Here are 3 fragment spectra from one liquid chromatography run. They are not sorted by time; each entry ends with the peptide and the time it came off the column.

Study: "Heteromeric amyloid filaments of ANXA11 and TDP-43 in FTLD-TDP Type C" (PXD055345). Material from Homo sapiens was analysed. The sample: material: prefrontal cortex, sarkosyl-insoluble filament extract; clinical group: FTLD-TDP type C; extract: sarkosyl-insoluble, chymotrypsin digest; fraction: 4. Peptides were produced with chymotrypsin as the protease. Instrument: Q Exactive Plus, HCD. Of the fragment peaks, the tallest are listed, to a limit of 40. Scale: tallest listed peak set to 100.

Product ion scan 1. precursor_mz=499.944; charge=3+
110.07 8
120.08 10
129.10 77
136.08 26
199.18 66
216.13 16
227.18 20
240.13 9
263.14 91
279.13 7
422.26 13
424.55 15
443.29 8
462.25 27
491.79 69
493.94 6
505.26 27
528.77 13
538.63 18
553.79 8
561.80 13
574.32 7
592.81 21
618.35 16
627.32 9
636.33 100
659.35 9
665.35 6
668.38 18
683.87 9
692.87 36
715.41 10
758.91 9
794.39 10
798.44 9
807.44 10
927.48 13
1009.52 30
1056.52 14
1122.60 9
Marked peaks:
mz,ion
263.14,y2+
798.44,y7+
927.48,y8+
1056.52,y9+
528.77,y9++
592.81,y10++
636.33,y11++
424.55,y11+++
692.87,y12++
462.25,y12+++
227.18,b2+
618.35,b11++
627.32,y11-H2O++
683.87,y12-H2O++
199.18,a2+
493.94,p-H2O+++
216.13,SK internal
110.07,immonium H
120.08,immonium F
Assignment: ILSKEEGGRHKPF
Probability correct: 99%
Recorded at 22.0 min

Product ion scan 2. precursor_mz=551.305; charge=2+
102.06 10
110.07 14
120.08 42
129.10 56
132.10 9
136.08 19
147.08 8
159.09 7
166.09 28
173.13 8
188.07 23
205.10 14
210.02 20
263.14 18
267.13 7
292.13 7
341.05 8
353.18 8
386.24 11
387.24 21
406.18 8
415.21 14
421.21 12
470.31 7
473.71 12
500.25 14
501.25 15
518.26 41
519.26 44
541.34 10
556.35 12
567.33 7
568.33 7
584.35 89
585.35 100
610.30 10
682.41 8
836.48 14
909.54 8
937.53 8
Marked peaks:
mz,ion
166.09,y1+
267.13,y2+
421.21,y4+
518.26,y5+
470.31,b4+
584.35,b5+
500.25,y5-H2O+
556.35,a5+
353.18,PPGT internal
120.08,immonium F
Assignment: RVTLNPPGTF
Probability correct: 99%
Recorded at 67.8 min

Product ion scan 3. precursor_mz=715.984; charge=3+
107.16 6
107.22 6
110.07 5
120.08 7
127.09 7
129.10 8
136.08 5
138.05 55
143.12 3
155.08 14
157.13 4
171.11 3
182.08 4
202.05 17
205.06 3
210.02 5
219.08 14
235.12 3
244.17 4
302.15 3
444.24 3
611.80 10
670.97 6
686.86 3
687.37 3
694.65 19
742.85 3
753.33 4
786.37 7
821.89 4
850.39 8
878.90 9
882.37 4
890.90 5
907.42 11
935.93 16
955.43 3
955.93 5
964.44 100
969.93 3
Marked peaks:
mz,ion
753.33,y6+
882.37,y7+
611.80,y10++
742.85,y12++
786.37,y13++
821.89,y14++
850.39,y15++
878.90,y16++
907.42,y17++
935.93,y18++
964.44,y19++
219.08,b2+
955.43,y19-H2O++
155.08,b2-CH4SO+
694.65,p-CH4SO+++
205.06,M[+15.9949]G internal
120.08,immonium F
955.93,y19-H2O++ isotope
Assignment: AM[+15.9949]GGGGGASFDRAIEMERGNF
Probability correct: 99%
Recorded at 79.5 min